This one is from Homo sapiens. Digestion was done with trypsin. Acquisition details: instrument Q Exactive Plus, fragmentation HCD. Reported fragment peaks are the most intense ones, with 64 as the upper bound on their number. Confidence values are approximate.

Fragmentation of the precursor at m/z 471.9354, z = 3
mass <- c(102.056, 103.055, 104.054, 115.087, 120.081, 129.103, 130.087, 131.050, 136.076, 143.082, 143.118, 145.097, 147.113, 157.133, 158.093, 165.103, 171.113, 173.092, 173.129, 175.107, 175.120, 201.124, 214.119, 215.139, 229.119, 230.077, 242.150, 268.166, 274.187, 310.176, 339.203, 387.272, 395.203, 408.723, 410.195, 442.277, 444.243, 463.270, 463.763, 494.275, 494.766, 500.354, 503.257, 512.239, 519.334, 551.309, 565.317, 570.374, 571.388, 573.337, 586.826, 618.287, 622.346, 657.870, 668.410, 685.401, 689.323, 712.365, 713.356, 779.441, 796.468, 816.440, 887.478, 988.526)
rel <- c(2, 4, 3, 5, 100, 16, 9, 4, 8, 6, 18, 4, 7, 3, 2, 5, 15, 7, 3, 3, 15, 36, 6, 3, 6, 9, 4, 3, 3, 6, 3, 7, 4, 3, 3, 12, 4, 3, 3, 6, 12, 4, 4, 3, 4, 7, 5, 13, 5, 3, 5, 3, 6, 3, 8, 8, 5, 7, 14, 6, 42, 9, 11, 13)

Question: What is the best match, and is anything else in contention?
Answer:
  VAAALTAMDKPLGR - high

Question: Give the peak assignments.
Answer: M immonium = 104.054; a2 = 143.118; y1-NH3 = 158.093; b2 = 171.113; y1 = 175.120; AAA internal = 214.119; b3 = 242.150; PLG internal = 268.166; y7²⁺ = 408.723; y4 = 442.277; y8²⁺ = 444.243; y9²⁺ = 494.766; y10²⁺ = 551.309; y5 = 570.374; y11²⁺ = 586.826; y12²⁺ = 622.346; y13²⁺ = 657.870; y6 = 685.401; y7 = 816.440; y8 = 887.478; y9 = 988.526